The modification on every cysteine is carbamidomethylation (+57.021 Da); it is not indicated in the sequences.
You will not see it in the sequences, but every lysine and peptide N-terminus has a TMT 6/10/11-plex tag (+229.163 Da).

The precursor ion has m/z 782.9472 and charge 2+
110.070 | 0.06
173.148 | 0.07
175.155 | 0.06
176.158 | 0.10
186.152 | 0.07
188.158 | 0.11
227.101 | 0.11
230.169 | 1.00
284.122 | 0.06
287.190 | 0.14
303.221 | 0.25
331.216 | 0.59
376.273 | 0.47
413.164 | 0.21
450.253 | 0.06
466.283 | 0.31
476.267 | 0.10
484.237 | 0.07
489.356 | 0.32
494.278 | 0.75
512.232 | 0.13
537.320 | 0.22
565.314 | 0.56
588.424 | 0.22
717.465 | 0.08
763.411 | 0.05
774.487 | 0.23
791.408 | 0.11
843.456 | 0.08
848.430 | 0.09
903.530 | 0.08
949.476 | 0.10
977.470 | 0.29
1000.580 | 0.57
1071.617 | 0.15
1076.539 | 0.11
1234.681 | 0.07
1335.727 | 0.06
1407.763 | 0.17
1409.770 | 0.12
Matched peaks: {"internal-PE": 227.101, "cleaved tag": 230.169, "internal-PEG": 284.122, "a1": 303.221, "b1": 331.216, "y1": 376.273, "internal-PEGE": 413.164, "a2": 466.283, "b2-H2O": 476.267, "y2": 489.356, "b2": 494.278, "internal-PEGEV": 512.232, "a3": 537.320, "b3": 565.314, "y3": 588.424, "y4": 717.465, "a5": 763.411, "y5": 774.487, "b5": 791.408, "b6": 848.430, "y6": 903.530, "a7": 949.476, "b7": 977.470, "y7": 1000.580, "y8": 1071.617, "b8": 1076.539, "y9": 1234.681}
Best hit: TYAPEGEVLK
ID confidence: 0.99
Formula: C66[13C]8H119N13[15N]2O21
Monoisotopic mass: 1563.8914 Da
Mass error: -7.4 ppm
Termini: one end was not made by the enzyme

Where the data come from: Protease for the digest: trypsin. Precursors were fragmented using HCD.